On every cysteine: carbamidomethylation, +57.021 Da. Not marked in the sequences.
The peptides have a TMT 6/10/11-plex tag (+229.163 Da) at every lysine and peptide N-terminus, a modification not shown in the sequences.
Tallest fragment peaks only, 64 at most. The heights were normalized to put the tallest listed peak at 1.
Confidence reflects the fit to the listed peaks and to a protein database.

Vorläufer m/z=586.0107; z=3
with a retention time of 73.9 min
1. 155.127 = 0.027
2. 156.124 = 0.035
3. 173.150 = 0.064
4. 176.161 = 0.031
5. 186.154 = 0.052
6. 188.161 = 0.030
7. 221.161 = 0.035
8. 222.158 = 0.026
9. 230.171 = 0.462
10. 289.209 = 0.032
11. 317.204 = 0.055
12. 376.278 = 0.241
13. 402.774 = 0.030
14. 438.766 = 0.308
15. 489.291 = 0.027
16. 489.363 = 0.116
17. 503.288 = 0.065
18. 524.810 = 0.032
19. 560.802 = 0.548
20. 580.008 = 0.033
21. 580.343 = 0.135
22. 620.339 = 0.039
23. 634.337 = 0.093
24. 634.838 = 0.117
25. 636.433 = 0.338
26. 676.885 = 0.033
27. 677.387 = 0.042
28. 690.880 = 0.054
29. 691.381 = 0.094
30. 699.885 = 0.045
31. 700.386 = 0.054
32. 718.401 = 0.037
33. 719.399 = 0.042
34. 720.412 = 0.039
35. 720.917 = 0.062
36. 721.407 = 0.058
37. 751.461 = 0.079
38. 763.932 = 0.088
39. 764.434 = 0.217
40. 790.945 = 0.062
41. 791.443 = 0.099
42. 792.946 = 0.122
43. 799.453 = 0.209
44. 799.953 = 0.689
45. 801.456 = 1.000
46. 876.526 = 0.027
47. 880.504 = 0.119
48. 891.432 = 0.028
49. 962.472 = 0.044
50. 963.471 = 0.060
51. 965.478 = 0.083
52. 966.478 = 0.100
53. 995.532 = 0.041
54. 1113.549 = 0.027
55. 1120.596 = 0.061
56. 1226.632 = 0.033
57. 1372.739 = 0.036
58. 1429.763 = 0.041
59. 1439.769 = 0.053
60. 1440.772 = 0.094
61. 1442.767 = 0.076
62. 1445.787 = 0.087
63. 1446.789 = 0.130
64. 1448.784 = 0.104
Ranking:
1. SSKDEDFLK (near certain, 99%)
Modifications: only the fixed ones | Calculated monoisotopic mass: 1755.0023 Da | Precursor error: +4.5 ppm | Precursor neutral mass: 1755.010 Da | Order not shown by the fragments: S2-K3
Labelled peaks: 376.278 (y1+) | 489.363 (y2+) | 636.433 (y3+) | 751.461 (y4+) | 880.504 (y5+) | 995.532 (y6+) | 720.412 (y8++) | 317.204 (b1+) | 876.526 (b4+) | 438.766 (b4++) | 503.288 (b5++) | 1120.596 (b6+) | 560.802 (b6++) | 634.337 (b7++) | 690.880 (b8++) | 289.209 (a1+) | 580.008 (prec-H2O+++) | 580.343 (prec-NH3+++) | 230.171 (cleaved tag) | 634.838 (b7++ iso1) | 720.917 (y8++ iso1)

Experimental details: The sample is from Desulfitobacterium hafniense DCB-2. Experimental condition: strain: DCB-2; material: cells; extract: OFF-Gel peptide fraction; fraction: 03. The protease here was trypsin. The peptide ions were fragmented by HCD; the mass spectrometer was Orbitrap Fusion Lumos.